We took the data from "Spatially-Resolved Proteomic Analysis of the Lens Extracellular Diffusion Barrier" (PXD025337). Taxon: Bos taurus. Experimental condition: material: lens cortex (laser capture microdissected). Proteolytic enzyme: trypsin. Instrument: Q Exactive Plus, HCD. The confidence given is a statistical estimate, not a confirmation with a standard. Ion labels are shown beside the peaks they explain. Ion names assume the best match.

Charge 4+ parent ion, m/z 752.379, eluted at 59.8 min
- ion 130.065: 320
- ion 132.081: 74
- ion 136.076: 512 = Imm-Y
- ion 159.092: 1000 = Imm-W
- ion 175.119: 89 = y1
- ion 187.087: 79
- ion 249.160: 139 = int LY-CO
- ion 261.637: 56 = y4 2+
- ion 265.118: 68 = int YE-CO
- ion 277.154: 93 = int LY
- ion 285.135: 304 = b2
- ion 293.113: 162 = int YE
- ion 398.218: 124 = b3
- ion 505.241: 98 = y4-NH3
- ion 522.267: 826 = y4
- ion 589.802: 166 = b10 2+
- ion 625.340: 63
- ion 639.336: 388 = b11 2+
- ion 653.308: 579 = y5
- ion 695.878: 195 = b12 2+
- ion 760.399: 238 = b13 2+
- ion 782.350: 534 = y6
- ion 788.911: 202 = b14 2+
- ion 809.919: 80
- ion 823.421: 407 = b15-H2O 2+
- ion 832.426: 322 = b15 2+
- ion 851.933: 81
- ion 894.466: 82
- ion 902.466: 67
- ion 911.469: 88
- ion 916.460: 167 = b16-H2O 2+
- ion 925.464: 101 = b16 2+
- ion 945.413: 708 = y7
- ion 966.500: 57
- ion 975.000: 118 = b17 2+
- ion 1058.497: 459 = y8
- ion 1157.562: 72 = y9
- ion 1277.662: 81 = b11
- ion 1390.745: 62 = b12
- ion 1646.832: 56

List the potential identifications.
FHLTEVHSLNVLEGSWVLYEMPSYR (99%)

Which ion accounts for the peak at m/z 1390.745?
m/z 1390.745 = b12; the first 12 residues (FHLTEVHSLNVL), charge 1+.

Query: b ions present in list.
b2, b3, b10, b11, b12, b13, b14, b15, b16 and b17.

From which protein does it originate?
Gamma-crystallin B (CRYGB, P02526), residues 117 to 141.

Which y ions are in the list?
y1, y4, y5, y6, y7, y8 and y9.